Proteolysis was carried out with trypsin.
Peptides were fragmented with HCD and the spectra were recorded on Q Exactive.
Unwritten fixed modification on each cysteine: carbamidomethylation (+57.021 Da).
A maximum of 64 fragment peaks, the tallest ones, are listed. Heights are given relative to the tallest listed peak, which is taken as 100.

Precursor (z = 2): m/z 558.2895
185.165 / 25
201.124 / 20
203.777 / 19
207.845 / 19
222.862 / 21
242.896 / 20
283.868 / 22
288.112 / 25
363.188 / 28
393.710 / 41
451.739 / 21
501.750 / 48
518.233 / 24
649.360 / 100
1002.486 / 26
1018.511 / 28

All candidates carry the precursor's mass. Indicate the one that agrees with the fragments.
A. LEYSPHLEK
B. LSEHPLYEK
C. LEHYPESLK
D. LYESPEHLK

B

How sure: 98%
Matched peaks:
- b_2, 201.124
- y_6 2+, 393.710
- y_8 2+, 501.750
- y_5, 649.360
- y_8, 1002.486